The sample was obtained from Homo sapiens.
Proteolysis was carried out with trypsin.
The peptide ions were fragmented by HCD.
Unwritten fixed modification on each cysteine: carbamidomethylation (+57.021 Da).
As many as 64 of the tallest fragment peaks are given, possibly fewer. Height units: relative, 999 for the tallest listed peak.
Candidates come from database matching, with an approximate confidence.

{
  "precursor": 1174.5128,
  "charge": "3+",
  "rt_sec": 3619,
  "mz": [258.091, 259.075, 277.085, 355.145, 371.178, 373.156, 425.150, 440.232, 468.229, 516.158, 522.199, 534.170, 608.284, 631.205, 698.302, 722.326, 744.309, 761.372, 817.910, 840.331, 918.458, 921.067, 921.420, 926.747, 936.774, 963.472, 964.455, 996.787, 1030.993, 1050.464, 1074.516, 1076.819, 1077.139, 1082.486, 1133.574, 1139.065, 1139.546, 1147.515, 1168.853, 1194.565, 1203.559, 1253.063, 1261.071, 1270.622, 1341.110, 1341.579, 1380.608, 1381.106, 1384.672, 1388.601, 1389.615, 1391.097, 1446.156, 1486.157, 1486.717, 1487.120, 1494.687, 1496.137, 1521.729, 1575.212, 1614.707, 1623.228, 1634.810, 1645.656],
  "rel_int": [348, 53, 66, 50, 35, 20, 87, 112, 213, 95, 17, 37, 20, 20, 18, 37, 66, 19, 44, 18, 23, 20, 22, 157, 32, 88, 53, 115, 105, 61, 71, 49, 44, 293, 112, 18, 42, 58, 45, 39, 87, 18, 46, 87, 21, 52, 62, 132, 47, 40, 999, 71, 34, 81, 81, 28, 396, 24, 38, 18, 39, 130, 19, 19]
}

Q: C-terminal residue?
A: Residue: arginine (R).

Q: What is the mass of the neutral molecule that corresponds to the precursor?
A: 3520.517 Da, the result of (m/z minus 1.00728) times 3.

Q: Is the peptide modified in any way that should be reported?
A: Yes: oxidation on M2.

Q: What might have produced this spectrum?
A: EM[Oxidation]PCPLPCDEESPEAELHNHGIQINSCSVR, probability 99%

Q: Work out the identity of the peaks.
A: 258.09 [int(PC)]; 259.08 [b2-H2O]; 277.09 [b2]; 355.15 [int(PCP)]; 371.18 [int(CPL)]; 468.23 [int(PCPL)]; 516.16 [b4-H2O]; 534.17 [b4]; 608.28 [y5]; 631.21 [int(PCDEE)]; 722.33 [y6]; 744.31 [b6]; 761.37 [y13++]; 817.91 [y14++]; 963.47 [y8]; 1030.99 [y18++]; 1074.52 [y19++]; 1082.49 [y28+++]; 1133.57 [y10]; 1168.85 [parent-NH3+++]; 1194.57 [y21-H2O++]; 1203.56 [y21++]; 1261.07 [y22++]; 1270.62 [y11]; 1380.61 [y24-H2O++]; 1381.11 [y24-NH3++]; 1384.67 [y12]; 1389.62 [y24++]; 1446.16 [y25++]; 1486.16 [y26-NH3++]; 1494.69 [y26++]; 1521.73 [y13]; 1614.71 [y28-NH3++]; 1623.23 [y28++]; 1634.81 [y14]